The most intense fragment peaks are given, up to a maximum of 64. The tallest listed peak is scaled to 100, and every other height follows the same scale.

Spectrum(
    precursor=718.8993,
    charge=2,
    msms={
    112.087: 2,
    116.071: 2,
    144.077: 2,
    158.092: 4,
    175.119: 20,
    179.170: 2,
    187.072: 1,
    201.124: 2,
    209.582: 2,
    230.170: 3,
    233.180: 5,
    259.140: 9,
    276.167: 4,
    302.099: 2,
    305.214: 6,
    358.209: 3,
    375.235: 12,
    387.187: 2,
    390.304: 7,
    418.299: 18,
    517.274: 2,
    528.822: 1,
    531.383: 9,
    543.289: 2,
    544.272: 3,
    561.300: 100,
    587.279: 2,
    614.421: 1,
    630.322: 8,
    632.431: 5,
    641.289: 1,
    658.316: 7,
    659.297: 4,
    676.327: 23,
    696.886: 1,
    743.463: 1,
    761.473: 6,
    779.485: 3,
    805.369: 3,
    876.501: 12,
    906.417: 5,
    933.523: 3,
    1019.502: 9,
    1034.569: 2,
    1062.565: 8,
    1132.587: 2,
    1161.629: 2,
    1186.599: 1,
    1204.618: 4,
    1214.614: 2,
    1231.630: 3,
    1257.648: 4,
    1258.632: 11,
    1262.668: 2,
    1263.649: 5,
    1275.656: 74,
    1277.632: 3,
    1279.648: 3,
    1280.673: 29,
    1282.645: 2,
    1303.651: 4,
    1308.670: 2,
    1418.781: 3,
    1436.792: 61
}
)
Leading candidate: [TMTpro]-LLTEN[Deamidated]GEVTR
Reliability: firm
PTMs: a TMTpro tag on the N-terminus and deamidation on N5
Chemical formula: C55[13C]7H106N14[15N]2O22
Matched intensity: 66%
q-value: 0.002
Order not shown by the fragments: none
What each peak is: 112.087: immonium R-NH3; 158.092: y1-NH3; 175.119: y1; 187.072: GE internal; 201.124: VT internal; 259.140: y2-NH3; 276.167: y2; 302.099: EN[Deamidated]G internal; 305.214: tag ion; 358.209: y3-NH3; 375.235: y3; 387.187: GEVT internal; 390.304: a1; 418.299: b1; 531.383: b2; 543.289: y5-H2O; 544.272: y5-NH3; 561.300: y5; 614.421: b3-H2O; 632.431: b3; 658.316: y6-H2O; 659.297: y6-NH3; 676.327: y6; 743.463: b4-H2O; 761.473: b4; 805.369: y7; 876.501: b5; 906.417: y8; 933.523: b6; 1019.502: y9; 1034.569: a7; 1062.565: b7; 1161.629: b8; 1436.792: p

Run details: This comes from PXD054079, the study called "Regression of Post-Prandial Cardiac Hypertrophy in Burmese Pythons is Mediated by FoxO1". The sample originates from Python bivittatus. The sample: material: heart ventricle tissue; mixed: pooled feeding timepoints (TMT multiplex). Enzyme used for proteolysis: trypsin. Acquired on Q Exactive HF-X. The software merged each recognised isotope cluster into one peak at charge 1.